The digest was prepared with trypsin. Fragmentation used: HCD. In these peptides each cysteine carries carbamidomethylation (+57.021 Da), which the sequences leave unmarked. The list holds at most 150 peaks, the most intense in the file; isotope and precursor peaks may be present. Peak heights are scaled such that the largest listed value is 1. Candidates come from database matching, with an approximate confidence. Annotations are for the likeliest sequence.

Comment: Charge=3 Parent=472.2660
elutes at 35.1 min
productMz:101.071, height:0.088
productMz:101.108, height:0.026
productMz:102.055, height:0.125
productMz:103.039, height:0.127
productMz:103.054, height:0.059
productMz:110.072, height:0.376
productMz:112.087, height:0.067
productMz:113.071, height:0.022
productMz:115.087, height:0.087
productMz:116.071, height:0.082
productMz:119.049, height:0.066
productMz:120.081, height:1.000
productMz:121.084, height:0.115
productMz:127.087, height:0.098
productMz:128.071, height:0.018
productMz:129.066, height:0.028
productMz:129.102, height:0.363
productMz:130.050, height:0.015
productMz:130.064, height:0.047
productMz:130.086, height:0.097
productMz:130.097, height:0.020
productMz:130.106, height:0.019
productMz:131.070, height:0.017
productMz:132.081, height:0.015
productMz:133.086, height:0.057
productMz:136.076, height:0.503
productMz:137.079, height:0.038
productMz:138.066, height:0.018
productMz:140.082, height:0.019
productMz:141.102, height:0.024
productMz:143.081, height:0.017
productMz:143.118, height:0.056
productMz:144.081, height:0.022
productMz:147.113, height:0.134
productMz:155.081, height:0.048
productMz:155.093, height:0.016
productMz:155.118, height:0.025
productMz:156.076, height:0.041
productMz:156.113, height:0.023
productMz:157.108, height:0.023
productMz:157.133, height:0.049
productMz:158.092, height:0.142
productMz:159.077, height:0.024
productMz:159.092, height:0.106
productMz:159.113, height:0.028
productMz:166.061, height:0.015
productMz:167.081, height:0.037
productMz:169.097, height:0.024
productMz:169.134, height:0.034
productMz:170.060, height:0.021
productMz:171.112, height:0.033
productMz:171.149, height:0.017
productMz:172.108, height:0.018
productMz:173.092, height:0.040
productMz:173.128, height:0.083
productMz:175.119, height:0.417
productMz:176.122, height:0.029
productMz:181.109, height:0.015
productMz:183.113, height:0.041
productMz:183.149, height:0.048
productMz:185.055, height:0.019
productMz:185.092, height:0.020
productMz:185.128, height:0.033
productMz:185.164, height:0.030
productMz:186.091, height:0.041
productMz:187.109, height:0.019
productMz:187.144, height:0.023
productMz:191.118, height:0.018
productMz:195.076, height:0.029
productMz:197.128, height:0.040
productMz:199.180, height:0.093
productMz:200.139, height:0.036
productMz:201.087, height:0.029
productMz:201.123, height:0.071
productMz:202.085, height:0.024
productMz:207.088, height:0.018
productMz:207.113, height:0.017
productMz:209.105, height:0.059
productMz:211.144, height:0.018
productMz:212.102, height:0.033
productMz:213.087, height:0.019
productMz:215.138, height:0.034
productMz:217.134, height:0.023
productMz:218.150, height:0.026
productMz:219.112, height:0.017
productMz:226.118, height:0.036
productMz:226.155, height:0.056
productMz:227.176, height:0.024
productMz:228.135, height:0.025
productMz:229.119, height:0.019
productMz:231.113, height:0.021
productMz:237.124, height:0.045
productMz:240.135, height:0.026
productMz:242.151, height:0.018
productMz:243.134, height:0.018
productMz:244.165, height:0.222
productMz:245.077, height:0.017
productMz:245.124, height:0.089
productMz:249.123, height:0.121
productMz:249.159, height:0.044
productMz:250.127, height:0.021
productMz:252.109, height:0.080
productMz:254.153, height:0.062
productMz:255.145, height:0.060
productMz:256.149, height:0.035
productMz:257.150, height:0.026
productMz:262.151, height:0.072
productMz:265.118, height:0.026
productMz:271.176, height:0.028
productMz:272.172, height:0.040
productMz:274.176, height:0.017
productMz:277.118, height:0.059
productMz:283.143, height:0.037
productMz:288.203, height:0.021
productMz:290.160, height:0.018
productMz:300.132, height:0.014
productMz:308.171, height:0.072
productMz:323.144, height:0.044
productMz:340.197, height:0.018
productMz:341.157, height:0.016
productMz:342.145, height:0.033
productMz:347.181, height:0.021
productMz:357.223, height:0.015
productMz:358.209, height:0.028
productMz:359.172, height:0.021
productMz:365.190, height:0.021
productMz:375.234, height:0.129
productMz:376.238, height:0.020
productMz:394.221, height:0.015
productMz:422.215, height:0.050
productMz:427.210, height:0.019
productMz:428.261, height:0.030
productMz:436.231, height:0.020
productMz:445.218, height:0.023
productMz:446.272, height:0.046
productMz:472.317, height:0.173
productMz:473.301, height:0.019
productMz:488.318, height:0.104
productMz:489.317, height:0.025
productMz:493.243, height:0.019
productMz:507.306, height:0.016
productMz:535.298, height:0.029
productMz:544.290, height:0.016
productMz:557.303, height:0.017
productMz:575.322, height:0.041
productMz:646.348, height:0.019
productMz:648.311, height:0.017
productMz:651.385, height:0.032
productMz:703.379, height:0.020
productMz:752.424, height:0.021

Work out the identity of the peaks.
175.119 y1+ +R | 262.151 y2+ +S | 375.234 y3+ +L | 488.318 y4+ +L | 651.385 y5+ +Y | 752.424 y6+ +T | 171.112 b2+ +VA | 308.171 b3+ +H | 422.215 b4+ +N | 535.298 b5+ +L | 157.108 y1-H2O+ | 158.092 y1-NH3+ | 245.124 y2-NH3+ | 357.223 y3-H2O+ | 358.209 y3-NH3+ | 290.160 b3-H2O+ | 143.118 a2+ | 394.221 a4+ | 507.306 a5+ | 323.144 int AHN | 365.190 int HNL | 436.231 int AHNL | 101.071 immonium Q | 110.072 immonium H | 112.087 immonium R-NH3 | 136.076 immonium Y | 137.079 immonium Y isotope | 176.122 y1+ isotope | 376.238 y3+ isotope | 489.317 y4+ isotope

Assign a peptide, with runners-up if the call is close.
VAHNLQTYLLSR, confident

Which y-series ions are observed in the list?
y1, y2, y3, y4, y5 and y6.

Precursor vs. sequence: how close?
The theoretical value, m/z 472.2649, yields a relative error of +2.3 ppm.